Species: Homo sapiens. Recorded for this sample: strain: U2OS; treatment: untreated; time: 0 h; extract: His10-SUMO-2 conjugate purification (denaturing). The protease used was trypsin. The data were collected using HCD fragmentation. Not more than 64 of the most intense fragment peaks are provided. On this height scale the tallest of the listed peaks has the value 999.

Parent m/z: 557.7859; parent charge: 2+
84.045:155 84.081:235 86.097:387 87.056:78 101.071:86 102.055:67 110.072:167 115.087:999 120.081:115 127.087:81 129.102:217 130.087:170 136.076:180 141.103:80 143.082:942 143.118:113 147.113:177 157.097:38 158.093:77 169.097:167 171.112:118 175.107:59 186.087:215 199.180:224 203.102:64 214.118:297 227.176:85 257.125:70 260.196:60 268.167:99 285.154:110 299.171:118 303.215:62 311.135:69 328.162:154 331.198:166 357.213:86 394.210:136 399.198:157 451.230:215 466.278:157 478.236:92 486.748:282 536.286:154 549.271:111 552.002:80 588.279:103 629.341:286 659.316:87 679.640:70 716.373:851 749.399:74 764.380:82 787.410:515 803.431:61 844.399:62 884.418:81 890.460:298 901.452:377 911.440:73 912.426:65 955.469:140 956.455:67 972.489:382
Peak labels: 147.113 = y1 +K; 303.215 = y2 +R; 466.278 = y3 +Y; 629.341 = y4 +Y; 716.373 = y5 +S; 787.410 = y6 +A; 394.210 = y6(2+); 901.452 = y7 +N; 451.230 = y7(2+); 972.489 = y8 +A; 486.748 = y8(2+); 143.082 = b1 +(carb)-V; 214.118 = b2 +A; 328.162 = b3 +N; 399.198 = b4 +A; 129.102 = y1-H2O; 130.087 = y1-NH3; 884.418 = y7-NH3; 955.469 = y8-NH3; 478.236 = y8-NH3(2+); 311.135 = b3-NH3; 115.087 = a1; 549.271 = precursor-NH3(2+); 158.093 = internal-AN-CO; 186.087 = internal-AN; 257.125 = internal-ANA; 84.081 = immonium K-NH3; 87.056 = immonium N; 136.076 = immonium Y
Shortlist:
#1 (carb)-VANASYYRK, high
PTMs: carbamylation on the N-terminus
Formula: C49H75N15O15
Backbone bonds with an ion: 8 of 8
Species: Homo sapiens
Neutral mass: 1113.557 Da